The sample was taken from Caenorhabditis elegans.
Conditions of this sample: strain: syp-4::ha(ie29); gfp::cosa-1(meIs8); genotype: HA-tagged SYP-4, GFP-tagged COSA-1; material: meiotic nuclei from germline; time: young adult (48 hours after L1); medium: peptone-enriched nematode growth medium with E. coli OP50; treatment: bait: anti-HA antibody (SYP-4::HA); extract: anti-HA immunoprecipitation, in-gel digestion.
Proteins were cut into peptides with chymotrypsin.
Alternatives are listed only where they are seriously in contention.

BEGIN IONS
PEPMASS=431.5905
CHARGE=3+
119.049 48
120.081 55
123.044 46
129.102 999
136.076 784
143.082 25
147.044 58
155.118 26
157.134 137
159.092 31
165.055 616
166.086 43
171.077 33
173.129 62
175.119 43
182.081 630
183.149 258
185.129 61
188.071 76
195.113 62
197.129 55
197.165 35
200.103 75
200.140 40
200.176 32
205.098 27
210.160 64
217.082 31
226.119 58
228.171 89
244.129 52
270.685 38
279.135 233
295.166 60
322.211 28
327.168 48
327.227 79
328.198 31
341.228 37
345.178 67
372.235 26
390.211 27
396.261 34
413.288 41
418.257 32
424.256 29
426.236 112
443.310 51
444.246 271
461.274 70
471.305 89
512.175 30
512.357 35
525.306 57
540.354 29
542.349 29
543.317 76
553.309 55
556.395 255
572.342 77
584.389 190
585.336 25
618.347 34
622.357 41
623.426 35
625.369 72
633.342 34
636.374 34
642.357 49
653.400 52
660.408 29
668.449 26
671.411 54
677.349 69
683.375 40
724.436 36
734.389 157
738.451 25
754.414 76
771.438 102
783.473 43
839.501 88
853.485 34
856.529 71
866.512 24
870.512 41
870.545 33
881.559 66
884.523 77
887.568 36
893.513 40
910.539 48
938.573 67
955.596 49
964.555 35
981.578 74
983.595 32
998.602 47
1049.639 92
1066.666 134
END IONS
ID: KVTDKVKAQLY (prob. 0.99)
Chemical formula: C59H101N15O17
Calculated mass: 1291.7500 Da
Error: -0.2 ppm
Share of listed intensity explained: 29%
Backbone bonds with an ion: 8 of 10
Order not fixed by the main ion series: K1-V2, K7-A8
Peak annotations: y1+ 182.081, y2+ 295.166, y5+ 622.357, y8+ 964.555, b2+ 228.171, b4+ 444.246, b5+ 572.342, b6+ 671.411, b8+ 870.545, b9+ 998.602, b2-H2O+ 210.160, b4-H2O+ 426.236, b6-H2O+ 653.400, b9-NH3+ 981.578, a2+ 200.176, internal TDK-H2O 327.168, internal KAQ 328.198, internal TDK 345.178, imm. Y 136.076